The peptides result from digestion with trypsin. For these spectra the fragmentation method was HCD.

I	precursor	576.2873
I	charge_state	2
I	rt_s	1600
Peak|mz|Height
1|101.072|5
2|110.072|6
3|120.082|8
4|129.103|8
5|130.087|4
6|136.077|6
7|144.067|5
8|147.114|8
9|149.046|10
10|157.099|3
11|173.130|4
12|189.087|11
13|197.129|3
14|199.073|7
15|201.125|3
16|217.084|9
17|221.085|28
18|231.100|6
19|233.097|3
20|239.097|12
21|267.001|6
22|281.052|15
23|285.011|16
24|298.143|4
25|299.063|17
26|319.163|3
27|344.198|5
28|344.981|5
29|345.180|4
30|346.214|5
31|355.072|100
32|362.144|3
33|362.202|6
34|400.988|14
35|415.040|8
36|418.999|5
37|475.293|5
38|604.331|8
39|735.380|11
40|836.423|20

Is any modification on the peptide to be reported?
No modifications to list.

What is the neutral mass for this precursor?
Subtract 1.00728 from the m/z and multiply the result by 2: 1150.560 Da.

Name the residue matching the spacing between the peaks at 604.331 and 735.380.
The separation is 131.049, consistent with methionine (M) at residue mass 131.040.

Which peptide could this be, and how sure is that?
DTVTMEIQSK (prob. 0.99)

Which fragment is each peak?
101.072: immonium Q; 129.103: y1-H2O; 130.087: y1-NH3; 147.114: y1; 189.087: a2; 199.073: b2-H2O; 217.084: b2; 298.143: b3-H2O; 344.198: y3-H2O; 345.180: y3-NH3; 362.144: int(TME); 362.202: y3; 475.293: y4; 604.331: y5; 735.380: y6; 836.423: y7